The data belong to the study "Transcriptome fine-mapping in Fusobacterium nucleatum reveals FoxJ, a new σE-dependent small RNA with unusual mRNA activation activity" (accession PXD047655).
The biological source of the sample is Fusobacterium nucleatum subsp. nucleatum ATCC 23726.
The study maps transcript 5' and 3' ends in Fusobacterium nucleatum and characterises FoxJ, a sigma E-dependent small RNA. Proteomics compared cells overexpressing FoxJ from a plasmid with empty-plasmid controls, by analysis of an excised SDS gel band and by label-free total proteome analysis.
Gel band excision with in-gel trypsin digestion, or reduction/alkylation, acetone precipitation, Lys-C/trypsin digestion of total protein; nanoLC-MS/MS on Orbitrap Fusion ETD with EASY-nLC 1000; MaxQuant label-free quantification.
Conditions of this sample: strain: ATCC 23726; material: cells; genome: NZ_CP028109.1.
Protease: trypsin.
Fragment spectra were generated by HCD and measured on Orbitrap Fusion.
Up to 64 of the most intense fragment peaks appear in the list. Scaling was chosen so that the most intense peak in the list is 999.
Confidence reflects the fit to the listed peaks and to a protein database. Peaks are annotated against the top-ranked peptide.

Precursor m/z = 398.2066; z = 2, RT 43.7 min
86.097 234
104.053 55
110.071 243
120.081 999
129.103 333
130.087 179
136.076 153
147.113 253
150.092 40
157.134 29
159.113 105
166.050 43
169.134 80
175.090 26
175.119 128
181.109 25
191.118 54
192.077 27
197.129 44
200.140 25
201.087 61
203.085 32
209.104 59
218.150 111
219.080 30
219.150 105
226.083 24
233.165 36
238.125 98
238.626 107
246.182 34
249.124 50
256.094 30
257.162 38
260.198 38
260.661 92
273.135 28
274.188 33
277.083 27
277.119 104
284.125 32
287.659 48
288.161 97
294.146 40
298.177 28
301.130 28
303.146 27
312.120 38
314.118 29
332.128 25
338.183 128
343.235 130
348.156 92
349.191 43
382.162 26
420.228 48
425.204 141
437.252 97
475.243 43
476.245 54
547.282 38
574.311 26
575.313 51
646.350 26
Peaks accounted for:
147.113	y1+ +K
218.150	y2+ +A
349.191	y3+ +M
420.228	y4+ +A
129.103	y1-H2O+
130.087	y1-NH3+
200.140	y2-H2O+
219.150	a2+
314.118	internal EAM-H2O
332.128	internal EAM
348.156	internal FEA
104.053	imm M
120.081	imm F
Rank 1: VFEAMAK
Chance of being right: 99%
PTMs: none
Molecular formula: C36H58N8O10S
Precursor error: -1.3 ppm
Cleavages seen: 4 of 6
From protein: Amino acid permease (HMPREF0397_1537, D5REA2)
Position in protein: 52-58
Observed mass: 794.399 Da
Order not shown by the fragments: V1-E3